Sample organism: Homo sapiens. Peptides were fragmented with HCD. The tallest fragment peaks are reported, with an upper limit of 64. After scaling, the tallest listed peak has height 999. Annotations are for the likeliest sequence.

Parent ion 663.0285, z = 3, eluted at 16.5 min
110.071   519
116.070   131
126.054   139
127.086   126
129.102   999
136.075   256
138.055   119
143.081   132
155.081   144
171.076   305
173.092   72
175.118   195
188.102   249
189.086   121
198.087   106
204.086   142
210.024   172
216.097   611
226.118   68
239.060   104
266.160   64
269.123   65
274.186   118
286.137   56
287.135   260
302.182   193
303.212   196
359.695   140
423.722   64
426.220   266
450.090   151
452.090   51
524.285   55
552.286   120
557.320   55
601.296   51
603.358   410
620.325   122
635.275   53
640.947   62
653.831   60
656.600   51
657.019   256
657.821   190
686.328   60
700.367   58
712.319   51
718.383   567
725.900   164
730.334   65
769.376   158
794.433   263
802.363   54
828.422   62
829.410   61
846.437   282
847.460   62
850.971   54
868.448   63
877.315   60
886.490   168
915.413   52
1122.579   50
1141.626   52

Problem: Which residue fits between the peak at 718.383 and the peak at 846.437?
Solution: With a residue mass of 128.059, glutamine (Q) matches the gap of 128.054.

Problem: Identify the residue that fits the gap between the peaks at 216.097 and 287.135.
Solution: The spacing comes out at 71.038. That corresponds to alanine (A), residue mass 71.037.

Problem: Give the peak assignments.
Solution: imm H = 110.071, y1-H2O = 129.102, imm Y = 136.075, int TA-H2O = 155.081, int TA = 173.092, a2 = 188.102, b2-H2O = 198.087, b2 = 216.097, int HK = 266.160, b3-H2O = 269.123, b3 = 287.135, y5++ = 302.182, y2 = 303.212, y6++ = 359.695, y7++ = 423.722, y5 = 603.358, prec-H2O+++ = 657.019, y6-H2O = 700.367, y6 = 718.383, y12++ = 725.900, y13++ = 794.433, y7-H2O = 828.422, y7-NH3 = 829.410, y7 = 846.437, y14++ = 850.971, y15++ = 886.490, y9 = 1122.579, b10 = 1141.626

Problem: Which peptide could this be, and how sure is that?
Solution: {"NTALHKVTYLQN[Deamidated]GKDRK": "almost certain, 99%"}

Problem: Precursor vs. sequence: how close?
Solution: Error -0.5 ppm vs. calculated m/z 663.0288.